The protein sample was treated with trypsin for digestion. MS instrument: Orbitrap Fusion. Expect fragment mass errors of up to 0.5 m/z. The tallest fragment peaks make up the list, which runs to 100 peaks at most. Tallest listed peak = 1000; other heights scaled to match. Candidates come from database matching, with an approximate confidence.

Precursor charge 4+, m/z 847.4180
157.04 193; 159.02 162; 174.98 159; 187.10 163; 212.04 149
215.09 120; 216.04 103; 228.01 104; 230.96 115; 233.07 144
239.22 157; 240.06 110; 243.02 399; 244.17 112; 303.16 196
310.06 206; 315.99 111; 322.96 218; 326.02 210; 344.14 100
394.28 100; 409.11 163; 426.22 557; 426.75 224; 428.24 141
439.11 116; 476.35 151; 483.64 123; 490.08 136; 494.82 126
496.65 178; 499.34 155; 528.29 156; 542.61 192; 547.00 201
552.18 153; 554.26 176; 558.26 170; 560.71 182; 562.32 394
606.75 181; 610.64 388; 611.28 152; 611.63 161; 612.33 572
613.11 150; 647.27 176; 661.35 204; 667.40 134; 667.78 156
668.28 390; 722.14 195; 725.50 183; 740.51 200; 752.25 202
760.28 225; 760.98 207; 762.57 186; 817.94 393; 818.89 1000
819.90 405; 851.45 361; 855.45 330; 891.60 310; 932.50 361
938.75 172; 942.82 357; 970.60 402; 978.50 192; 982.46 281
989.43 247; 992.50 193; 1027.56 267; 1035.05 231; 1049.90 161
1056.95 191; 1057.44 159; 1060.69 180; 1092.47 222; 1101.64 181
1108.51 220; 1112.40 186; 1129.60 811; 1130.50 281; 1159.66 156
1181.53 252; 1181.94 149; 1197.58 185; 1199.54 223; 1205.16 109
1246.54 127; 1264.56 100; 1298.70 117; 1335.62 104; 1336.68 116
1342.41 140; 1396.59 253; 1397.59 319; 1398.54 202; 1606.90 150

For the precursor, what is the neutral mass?
3385.643 Da, from (m/z − 1.00728) × 4.

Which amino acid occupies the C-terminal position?
Residue: lysine (K).

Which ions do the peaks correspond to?
552.18 y4, 667.40 y5, 647.27 y17+++, 740.51 b6, 562.32 b9++, 1335.62 b11, 817.94 b13++, 891.60 b14++, 1246.54 y11-NH3, 439.11 b4-NH3, 310.06 y2 or b3-NH3, 496.65 b8++ or y8++, 668.28 b11++ or y12++, 855.45 y7 or b7, 992.50 y8 or b8

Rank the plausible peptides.
DPNEKRDHMVLLE[Carbamidomethyl]FVTAAGITHGMDELYK [0.85]